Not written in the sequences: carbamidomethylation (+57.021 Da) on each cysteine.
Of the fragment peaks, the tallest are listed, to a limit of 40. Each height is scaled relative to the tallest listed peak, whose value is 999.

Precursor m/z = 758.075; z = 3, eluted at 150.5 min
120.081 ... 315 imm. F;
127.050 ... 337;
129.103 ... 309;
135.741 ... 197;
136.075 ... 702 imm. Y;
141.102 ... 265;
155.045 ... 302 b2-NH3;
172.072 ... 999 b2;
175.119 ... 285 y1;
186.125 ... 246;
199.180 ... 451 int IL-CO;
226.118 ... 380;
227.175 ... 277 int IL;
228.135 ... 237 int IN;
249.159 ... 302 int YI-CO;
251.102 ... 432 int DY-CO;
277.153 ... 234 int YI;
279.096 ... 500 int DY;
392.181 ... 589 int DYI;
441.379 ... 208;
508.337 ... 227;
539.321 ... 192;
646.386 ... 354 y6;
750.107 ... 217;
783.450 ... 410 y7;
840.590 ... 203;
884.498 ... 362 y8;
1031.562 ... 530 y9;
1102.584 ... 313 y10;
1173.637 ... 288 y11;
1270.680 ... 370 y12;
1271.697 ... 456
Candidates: {"GNVDYILINPAAFTHTSVALR": 0.90}
Modified residues: none
Intensity explained: 72%
Backbone bonds with an ion: 9 of 20
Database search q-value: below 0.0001
Protein's organism: Proteus mirabilis

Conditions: The study covers Candida albicans and Proteus mirabilis HI4320. Sample conditions: strain: HI4320; medium: KBM cell culture medium; treatment: none (unconditioned medium); time: 5 h. Proteins were cut into peptides with trypsin. Which instrument? Q Exactive HF.